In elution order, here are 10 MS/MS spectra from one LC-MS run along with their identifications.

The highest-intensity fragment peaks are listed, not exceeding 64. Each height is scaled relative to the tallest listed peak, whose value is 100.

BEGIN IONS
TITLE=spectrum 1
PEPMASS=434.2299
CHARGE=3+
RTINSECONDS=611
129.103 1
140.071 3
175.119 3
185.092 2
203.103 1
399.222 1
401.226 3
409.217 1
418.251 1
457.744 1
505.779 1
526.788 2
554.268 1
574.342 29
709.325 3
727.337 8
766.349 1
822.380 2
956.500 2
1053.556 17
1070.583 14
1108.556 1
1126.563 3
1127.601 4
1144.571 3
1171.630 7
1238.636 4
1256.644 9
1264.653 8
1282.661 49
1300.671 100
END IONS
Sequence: ETPRQDGVSRR
Estimated probability: 0.99
Theoretical neutral mass: 1299.6644 Da
Precursor error: +2.7 ppm
Intensity explained: 69%
Bonds covered: 6 of 10
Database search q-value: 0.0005
Observed mass: 1299.668 Da
Stretches of unproven order: P3-R4, Q5-D6, G7-V8, S9-R10
Peaks accounted for:
  175.12 y1+
  418.25 y3+
  574.34 y5+
  409.22 y7++
  1070.58 y9+
  1171.63 y10+
  727.34 b6+
  1126.56 b10+
  401.23 y3-NH3+
  956.50 y8-NH3+
  1053.56 y9-NH3+
  526.79 y9-H2O++
  709.33 b6-H2O+
  766.35 b7-H2O+
  1108.56 b10-H2O+
  203.10 a2+
  1300.67 precursor+
  554.27 internal PRQDG

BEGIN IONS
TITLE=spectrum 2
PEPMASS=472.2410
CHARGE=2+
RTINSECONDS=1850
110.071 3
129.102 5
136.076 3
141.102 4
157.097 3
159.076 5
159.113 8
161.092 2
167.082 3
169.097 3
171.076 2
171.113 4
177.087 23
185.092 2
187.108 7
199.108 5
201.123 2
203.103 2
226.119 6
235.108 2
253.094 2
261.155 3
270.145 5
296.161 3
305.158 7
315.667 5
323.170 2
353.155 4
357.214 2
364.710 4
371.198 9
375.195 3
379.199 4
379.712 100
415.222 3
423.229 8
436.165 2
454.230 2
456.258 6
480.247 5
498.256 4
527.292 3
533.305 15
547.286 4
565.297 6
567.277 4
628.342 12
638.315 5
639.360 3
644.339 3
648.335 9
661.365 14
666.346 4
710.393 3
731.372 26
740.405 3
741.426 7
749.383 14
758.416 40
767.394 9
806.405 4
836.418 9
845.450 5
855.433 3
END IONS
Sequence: TPAPPTTTSA
Estimated probability: 0.99
Theoretical neutral mass: 942.4658 Da
Precursor error: +1.7 ppm
Intensity explained: 22%
Bonds covered: 5 of 9
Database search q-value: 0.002
Observed mass: 942.467 Da
Stretches of unproven order: T1-P2, P4-T6, S9-A10
Peaks accounted for:
  177.09 y2+
  199.11 b2+
  270.15 b3+
  565.30 b6+
  666.35 b7+
  767.39 b8+
  159.08 y2-H2O+
  547.29 b6-H2O+
  648.34 b7-H2O+
  749.38 b8-H2O+
  836.42 b9-H2O+
  171.11 a2+
  296.16 internal PPT
  498.26 internal PPTTT

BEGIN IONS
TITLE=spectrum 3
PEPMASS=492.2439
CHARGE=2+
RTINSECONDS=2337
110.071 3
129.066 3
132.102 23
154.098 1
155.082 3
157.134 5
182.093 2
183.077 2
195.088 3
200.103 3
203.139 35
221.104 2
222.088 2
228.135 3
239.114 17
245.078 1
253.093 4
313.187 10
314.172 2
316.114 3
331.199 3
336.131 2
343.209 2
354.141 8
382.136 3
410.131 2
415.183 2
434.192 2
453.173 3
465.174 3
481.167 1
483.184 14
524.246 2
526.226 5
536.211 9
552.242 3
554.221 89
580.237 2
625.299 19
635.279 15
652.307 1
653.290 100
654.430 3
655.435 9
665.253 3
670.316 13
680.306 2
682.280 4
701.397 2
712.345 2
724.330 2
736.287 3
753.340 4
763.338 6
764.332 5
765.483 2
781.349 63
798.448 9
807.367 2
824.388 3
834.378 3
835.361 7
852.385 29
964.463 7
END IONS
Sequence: THDEAVQAL
Estimated probability: 0.99
Theoretical neutral mass: 982.4720 Da
Precursor error: +1.3 ppm
Intensity explained: 82%
Bonds covered: 7 of 8
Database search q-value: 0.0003
Observed mass: 982.473 Da
Stretches of unproven order: T1-H2
Peaks accounted for:
  132.10 y1+
  203.14 y2+
  331.20 y3+
  239.11 b2+
  354.14 b3+
  483.18 b4+
  554.22 b5+
  653.29 b6+
  781.35 b7+
  852.39 b8+
  313.19 y3-H2O+
  314.17 y3-NH3+
  221.10 b2-H2O+
  336.13 b3-H2O+
  465.17 b4-H2O+
  536.21 b5-H2O+
  635.28 b6-H2O+
  763.34 b7-H2O+
  834.38 b8-H2O+
  835.36 b8-NH3+
  526.23 a5+
  625.30 a6+
  824.39 a8+
  200.10 internal QA
  228.14 internal VQ
  245.08 internal DE
  253.09 internal HD
  316.11 internal DEA
  382.14 internal HDE
  415.18 internal DEAV
  453.17 internal HDEA
  110.07 immonium H

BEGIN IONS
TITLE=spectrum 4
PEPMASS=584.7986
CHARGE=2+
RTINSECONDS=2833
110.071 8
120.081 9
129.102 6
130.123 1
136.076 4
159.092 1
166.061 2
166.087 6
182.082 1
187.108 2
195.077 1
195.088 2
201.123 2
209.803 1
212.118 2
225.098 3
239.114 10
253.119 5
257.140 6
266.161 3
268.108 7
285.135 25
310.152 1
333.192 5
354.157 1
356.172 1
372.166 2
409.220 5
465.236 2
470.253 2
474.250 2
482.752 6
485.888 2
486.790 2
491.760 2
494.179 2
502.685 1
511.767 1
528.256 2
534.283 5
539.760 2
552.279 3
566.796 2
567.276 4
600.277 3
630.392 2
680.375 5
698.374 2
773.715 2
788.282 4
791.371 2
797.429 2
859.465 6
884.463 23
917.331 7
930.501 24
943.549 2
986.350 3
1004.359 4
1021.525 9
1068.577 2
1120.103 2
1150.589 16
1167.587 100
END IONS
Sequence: FHSVEVHKW
Estimated probability: 0.99
Theoretical neutral mass: 1167.5825 Da
Precursor error: +0.1 ppm
Intensity explained: 28%
Bonds covered: 8 of 8
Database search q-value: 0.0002
Observed mass: 1167.583 Da
Stretches of unproven order: none
Peaks accounted for:
  333.19 y2+
  470.25 y3+
  698.37 y5+
  797.43 y6+
  884.46 y7+
  1021.53 y8+
  285.14 b2+
  372.17 b3+
  600.28 b5+
  482.75 b8++
  354.16 b3-H2O+
  257.14 a2+
  110.07 immonium H
  120.08 immonium F
  159.09 immonium W

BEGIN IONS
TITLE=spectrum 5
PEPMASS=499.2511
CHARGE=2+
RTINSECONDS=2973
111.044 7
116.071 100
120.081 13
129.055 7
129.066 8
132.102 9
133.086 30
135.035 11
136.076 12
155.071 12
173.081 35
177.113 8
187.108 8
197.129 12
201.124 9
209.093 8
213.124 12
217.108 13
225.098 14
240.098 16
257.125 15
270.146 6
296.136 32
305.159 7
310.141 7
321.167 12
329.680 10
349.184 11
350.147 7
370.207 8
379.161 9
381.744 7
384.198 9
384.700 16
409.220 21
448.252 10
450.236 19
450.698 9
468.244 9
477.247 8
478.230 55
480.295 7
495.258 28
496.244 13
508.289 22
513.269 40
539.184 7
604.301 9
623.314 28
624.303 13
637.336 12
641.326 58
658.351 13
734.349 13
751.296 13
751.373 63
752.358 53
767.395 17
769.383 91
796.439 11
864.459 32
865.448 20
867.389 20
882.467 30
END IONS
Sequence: SHAIVEDNL
Estimated probability: 0.90
Theoretical neutral mass: 996.4876 Da
Precursor error: +0.0 ppm
Intensity explained: 15%
Bonds covered: 7 of 8
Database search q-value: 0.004
Observed mass: 996.488 Da
Stretches of unproven order: S1-H2
Peaks accounted for:
  132.10 y1+
  225.10 b2+
  296.14 b3+
  409.22 b4+
  508.29 b5+
  637.34 b6+
  752.36 b7+
  734.35 b7-H2O+
  480.30 a5+

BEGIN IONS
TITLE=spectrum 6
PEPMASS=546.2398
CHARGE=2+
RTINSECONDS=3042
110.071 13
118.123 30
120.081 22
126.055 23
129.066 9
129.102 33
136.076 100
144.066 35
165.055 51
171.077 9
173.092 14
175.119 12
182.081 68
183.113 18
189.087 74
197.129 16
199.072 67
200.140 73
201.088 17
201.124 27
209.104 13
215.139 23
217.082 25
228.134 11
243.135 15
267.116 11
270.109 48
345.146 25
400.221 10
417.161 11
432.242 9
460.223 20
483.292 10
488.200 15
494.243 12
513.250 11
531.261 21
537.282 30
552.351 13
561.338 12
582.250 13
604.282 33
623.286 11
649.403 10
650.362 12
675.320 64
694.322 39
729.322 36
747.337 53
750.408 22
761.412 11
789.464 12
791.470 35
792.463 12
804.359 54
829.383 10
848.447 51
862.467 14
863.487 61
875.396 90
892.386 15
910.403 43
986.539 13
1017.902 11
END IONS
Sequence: DTAEAKMYY
Estimated probability: 0.99
Theoretical neutral mass: 1090.4641 Da
Precursor error: +0.9 ppm
Intensity explained: 54%
Bonds covered: 6 of 8
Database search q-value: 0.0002
Observed mass: 1090.465 Da
Stretches of unproven order: D1-T2, K6-M7
Peaks accounted for:
  182.08 y1+
  345.15 y2+
  604.28 y4+
  675.32 y5+
  804.36 y6+
  875.40 y7+
  217.08 b2+
  417.16 b4+
  488.20 b5+
  747.34 b7+
  910.40 b8+
  199.07 b2-H2O+
  270.11 b3-H2O+
  729.32 b7-H2O+
  892.39 b8-H2O+
  189.09 a2+
  173.09 internal TA
  200.14 internal AK
  201.09 internal AE
  400.22 internal AEAK
  460.22 internal EAKM
  494.24 internal AKMY
  136.08 immonium Y

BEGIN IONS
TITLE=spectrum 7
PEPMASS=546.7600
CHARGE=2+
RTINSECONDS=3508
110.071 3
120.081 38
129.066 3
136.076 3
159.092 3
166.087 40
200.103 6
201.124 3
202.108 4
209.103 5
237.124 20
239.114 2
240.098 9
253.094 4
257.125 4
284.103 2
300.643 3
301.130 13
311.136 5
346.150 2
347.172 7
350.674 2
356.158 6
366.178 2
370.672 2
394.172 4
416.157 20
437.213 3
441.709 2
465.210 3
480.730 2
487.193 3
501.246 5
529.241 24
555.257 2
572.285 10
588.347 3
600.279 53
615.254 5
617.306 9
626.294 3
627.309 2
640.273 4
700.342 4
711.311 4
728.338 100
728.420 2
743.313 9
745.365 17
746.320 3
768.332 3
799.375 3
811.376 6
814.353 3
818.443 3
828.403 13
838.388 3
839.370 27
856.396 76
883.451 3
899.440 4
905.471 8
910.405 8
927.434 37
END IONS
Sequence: YHDIAQQAF
Estimated probability: 0.99
Theoretical neutral mass: 1091.5036 Da
Precursor error: +1.7 ppm
Intensity explained: 79%
Bonds covered: 7 of 8
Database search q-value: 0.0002
Observed mass: 1091.505 Da
Stretches of unproven order: Y1-H2
Peaks accounted for:
  166.09 y1+
  237.12 y2+
  301.13 b2+
  416.16 b3+
  529.24 b4+
  600.28 b5+
  300.64 b5++
  728.34 b6+
  856.40 b7+
  927.43 b8+
  347.17 y3-H2O+
  711.31 b6-NH3+
  356.16 b6-NH3++
  838.39 b7-H2O+
  839.37 b7-NH3+
  910.41 b8-NH3+
  501.25 a4+
  572.29 a5+
  700.34 a6+
  828.40 a7+
  899.44 a8+
  200.10 internal AQ
  253.09 internal HD
  257.13 internal QQ
  366.18 internal HDI
  437.21 internal HDIA
  110.07 immonium H
  120.08 immonium F
  136.08 immonium Y

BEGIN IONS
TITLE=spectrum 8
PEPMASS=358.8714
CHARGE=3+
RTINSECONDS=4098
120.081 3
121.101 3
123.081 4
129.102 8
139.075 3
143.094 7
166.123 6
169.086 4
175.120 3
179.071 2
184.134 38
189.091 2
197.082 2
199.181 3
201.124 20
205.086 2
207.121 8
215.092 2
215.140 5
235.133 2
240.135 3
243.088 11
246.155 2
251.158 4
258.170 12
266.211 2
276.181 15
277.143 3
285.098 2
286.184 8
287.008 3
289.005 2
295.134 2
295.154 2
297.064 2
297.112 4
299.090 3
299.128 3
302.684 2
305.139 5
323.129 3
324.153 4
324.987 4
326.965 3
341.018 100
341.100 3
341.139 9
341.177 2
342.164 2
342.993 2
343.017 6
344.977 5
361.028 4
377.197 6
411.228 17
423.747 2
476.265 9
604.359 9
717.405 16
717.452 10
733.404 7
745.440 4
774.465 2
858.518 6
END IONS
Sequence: DIIEKVMAR
Estimated probability: 0.90
Theoretical neutral mass: 1073.5903 Da
Precursor error: +1.9 ppm
Intensity explained: 13%
Bonds covered: 7 of 8
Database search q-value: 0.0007
Observed mass: 1073.592 Da
Stretches of unproven order: D1-I2
Peaks accounted for:
  175.12 y1+
  246.16 y2+
  377.20 y3+
  476.27 y4+
  604.36 y5+
  302.68 y5++
  733.40 y6+
  423.75 y7++
  201.12 a2+

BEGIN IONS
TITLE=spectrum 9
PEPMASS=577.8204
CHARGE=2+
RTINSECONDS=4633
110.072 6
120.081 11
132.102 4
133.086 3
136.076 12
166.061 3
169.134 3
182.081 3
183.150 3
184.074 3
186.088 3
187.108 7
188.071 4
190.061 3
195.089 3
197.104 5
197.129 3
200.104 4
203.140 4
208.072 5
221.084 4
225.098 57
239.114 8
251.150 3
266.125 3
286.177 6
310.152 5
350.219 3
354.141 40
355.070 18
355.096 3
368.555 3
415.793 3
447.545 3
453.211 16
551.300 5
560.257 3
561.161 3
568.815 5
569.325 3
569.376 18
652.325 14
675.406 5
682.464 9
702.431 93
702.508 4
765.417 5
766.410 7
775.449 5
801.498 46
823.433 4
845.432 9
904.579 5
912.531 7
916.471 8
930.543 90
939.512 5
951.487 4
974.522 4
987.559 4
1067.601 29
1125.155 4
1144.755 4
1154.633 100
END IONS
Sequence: SHEVPLRIGF
Estimated probability: 0.90
Theoretical neutral mass: 1153.6244 Da
Precursor error: +1.6 ppm
Intensity explained: 67%
Bonds covered: 4 of 9
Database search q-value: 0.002
Observed mass: 1153.626 Da
Stretches of unproven order: P5-F10
Peaks accounted for:
  702.43 y6+
  801.50 y7+
  930.54 y8+
  1067.60 y9+
  225.10 b2+
  354.14 b3+
  453.21 b4+
  912.53 y8-H2O+
  197.10 a2+
  568.82 precursor-H2O++
  1154.63 precursor+
  169.13 internal VP-CO
  197.13 internal VP
  110.07 immonium H
  120.08 immonium F

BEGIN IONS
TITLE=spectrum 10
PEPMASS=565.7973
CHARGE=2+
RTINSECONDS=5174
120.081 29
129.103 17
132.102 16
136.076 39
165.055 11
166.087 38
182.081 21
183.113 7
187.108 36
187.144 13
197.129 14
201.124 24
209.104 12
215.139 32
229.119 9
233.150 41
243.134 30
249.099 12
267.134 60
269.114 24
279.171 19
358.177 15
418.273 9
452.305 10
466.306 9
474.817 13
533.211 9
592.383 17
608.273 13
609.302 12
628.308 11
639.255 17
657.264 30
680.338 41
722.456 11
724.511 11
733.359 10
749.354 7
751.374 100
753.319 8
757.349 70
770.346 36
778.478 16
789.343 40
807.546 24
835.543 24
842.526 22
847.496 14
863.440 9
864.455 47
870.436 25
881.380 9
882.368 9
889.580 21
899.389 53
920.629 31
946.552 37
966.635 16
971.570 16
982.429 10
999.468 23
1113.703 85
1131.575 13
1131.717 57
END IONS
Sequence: AHEGTLAAITF
Estimated probability: 0.99
Theoretical neutral mass: 1129.5768 Da
Precursor error: +2.9 ppm
Intensity explained: 22%
Bonds covered: 6 of 10
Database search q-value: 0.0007
Observed mass: 1129.580 Da
Stretches of unproven order: A1-H2, E3-L6
Peaks accounted for:
  166.09 y1+
  267.13 y2+
  209.10 b2+
  609.30 b6+
  680.34 b7+
  751.37 b8+
  864.46 b9+
  733.36 b8-H2O+
  120.08 immonium F

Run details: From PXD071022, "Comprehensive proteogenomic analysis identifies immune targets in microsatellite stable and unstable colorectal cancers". Sample species: Homo sapiens. Sample details: material: primary tumor tissue (colon); clinical group: colorectal adenocarcinoma; extract: HLA class I peptides (W6/32 immunoprecipitation). These peptides were analyzed without prior protease digestion. Tandem mass spectra were obtained on Orbitrap Ascend.